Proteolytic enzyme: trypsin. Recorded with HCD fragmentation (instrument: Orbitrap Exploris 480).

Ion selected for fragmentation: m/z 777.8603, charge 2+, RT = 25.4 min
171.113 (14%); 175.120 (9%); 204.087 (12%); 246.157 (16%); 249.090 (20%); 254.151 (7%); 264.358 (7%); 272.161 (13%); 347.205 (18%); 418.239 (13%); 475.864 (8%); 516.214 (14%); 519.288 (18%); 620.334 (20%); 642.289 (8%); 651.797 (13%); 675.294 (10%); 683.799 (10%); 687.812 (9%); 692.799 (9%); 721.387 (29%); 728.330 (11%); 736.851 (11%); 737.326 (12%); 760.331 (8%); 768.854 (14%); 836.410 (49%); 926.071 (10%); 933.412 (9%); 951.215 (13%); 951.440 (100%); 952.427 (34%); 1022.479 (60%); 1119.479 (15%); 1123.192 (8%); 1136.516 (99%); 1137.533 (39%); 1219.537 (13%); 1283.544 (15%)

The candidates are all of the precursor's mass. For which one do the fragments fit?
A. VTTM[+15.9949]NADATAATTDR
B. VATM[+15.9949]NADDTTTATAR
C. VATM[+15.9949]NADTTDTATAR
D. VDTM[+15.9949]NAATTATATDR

It is B, VATM[+15.9949]NADDTTTATAR. Matches (b and y ions) = 2 for A, 17 for B, 15 for C and 3 for D.

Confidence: 0.99
Peak annotations:
  175.120 y_1 +R
  246.157 y_2 +A
  347.205 y_3 +T
  418.239 y_4 +A
  519.288 y_5 +T
  620.334 y_6 +T
  721.387 y_7 +T
  836.410 y_8 +D
  951.440 y_9 +D
  1022.479 y_10 +A
  1136.516 y_11 +N
  1283.544 y_12 +M[+15.9949]
  642.289 y_12²⁺
  692.799 y_13²⁺ +T
  728.330 y_14²⁺ +A
  171.113 b_2 +VA
  272.161 b_3 +T
  933.412 y_9-H2O
  683.799 y_13-H2O²⁺
  254.151 b_3-H2O
  516.214 b_5-NH3
  1119.479 b_11-H2O
  768.854 precursor-H2O²⁺
  249.090 internal TM[+15.9949]